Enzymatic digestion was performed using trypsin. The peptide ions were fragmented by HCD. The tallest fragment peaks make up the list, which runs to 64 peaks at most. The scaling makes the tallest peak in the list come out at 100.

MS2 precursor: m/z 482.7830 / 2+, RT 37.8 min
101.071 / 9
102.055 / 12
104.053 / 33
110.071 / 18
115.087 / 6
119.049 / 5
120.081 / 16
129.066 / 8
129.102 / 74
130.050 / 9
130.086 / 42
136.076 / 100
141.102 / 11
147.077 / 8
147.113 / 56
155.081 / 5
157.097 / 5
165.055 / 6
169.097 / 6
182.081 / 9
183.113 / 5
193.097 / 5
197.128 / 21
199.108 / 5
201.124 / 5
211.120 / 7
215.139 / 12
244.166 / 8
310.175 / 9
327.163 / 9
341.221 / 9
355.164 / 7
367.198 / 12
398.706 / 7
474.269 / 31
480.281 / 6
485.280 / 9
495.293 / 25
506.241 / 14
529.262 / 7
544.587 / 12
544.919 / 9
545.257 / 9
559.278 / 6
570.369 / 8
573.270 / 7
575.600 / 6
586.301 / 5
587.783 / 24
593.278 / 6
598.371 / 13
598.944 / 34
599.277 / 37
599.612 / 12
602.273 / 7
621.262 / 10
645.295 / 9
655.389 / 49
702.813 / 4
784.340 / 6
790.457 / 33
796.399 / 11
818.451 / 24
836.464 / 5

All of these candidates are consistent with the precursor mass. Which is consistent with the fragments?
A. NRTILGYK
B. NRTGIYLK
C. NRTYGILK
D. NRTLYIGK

A. Matched b and y fragment ions: 8 for A, 2 for B, 2 for C and 4 for D.

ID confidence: probable, 95%
Peak labels:
m/z 129.10: y(1)-H2O
m/z 130.09: y(1)-NH3
m/z 136.08: immonium Y
m/z 147.11: y(1)
m/z 310.18: y(2)
m/z 367.20: y(3)
m/z 474.27: p-NH3(2+)
m/z 480.28: y(4)
m/z 485.28: b(4)
m/z 570.37: a(5)
m/z 598.37: b(5)
m/z 655.39: b(6)
m/z 790.46: a(7)
m/z 818.45: b(7)